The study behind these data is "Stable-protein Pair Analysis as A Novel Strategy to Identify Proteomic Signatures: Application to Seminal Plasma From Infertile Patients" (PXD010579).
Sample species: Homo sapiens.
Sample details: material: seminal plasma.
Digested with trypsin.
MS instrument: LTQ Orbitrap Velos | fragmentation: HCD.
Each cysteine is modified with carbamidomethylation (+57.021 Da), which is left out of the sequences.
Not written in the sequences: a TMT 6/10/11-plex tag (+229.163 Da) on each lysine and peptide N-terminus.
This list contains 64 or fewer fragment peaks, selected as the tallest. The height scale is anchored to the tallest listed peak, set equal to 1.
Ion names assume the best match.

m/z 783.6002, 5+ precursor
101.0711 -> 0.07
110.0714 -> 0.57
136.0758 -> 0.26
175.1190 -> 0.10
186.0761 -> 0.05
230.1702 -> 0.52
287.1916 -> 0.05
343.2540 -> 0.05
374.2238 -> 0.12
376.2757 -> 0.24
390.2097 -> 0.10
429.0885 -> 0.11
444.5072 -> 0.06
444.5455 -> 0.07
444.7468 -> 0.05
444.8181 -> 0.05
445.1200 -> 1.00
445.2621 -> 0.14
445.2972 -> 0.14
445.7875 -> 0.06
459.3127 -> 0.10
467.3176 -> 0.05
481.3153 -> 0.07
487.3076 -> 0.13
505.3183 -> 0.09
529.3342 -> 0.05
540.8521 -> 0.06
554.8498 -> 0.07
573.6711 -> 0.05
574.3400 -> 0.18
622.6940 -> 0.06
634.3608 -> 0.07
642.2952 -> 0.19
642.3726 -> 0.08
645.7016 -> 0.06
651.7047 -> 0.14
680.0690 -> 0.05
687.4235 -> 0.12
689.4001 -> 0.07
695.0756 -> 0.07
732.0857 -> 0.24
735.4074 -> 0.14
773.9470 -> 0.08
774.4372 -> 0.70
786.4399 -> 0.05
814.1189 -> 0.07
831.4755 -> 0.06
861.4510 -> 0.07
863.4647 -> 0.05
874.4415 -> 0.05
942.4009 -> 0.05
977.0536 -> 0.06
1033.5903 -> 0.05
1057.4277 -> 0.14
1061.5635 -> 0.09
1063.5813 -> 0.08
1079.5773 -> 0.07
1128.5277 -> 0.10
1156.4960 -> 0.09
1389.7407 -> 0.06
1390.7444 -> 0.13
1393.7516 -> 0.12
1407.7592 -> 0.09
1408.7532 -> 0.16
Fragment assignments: 175.1190: y1 +R, 390.2097: y3 +QS, 642.2952: y5 +HD, 942.4009: y8 +AND, 1057.4277: y9 +D, 1156.4960: y10 +V, 287.1916: b1 +G, 573.6711: b10+++, 622.6940: b11+++ +F, 977.0536: b12++ +S, 651.7047: b12+++, 1033.5903: b13++ +I, 689.4001: b13+++, 732.0857: b14+++ +Q, 786.4399: b15+++ +Y, 574.3400: internal ESK, 101.0711: imm(Q), 110.0714: imm(H), 136.0758: imm(Y), 230.1702: whole tag
Rank 1: GKQQTESKGSFSIQYTYHVDANDHDQSR (high)
Molecular formula: C160[13C]12H264N45[15N]3O56
Calculated mass: 3912.9599 Da
Mass error: +1.2 ppm
Explained intensity: 36%
Backbone bonds with an ion: 13 of 27
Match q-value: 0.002
From protein: Semenogelin-1 (SEMG1, P04279)
Residues: 53-80
Organism: Homo sapiens
Observed mass: 3912.965 Da
Residues whose order the peaks leave open: K2-S10, T16-H18, A21-D23, H24-D25, Q26-S27